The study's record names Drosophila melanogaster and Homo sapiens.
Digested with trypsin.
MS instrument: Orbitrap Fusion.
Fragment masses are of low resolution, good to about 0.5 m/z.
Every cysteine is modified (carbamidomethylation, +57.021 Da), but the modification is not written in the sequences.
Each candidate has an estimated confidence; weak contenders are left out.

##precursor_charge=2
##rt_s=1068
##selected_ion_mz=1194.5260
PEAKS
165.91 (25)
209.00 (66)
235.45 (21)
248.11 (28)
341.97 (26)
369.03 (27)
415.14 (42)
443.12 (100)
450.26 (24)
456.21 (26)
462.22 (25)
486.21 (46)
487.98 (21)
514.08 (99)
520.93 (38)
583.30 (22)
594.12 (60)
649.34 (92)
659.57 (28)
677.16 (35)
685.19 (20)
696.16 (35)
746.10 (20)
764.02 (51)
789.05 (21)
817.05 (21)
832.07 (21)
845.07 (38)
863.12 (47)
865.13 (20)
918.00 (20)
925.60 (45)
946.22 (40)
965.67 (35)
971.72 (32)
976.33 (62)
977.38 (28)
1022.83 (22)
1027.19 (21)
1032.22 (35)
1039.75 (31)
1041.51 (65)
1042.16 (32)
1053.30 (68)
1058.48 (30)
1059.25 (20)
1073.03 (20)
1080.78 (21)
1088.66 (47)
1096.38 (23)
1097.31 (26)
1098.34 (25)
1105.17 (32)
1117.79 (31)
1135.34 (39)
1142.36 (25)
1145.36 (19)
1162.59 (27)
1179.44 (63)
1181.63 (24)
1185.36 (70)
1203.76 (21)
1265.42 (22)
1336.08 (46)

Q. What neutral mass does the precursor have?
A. A neutral mass of 2387.037 Da follows from (m/z − 1.00728) × 2.

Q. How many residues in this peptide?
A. 22 amino acid residues.

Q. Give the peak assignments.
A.
mz,ion
248.11,y2 +TK
450.26,y4 +TT
594.12,y6 +SG
1053.30,y10
443.12,b4
514.08,b5 +A
677.16,b6 +Y
863.12,b8 +SV
976.33,b9 +L
1265.42,y12-18
746.10,b7-18
1185.36,p-18^2
977.38,b9 iso1

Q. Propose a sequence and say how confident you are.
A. FSAHAYSVLEDDNSEESGTTTK, 99%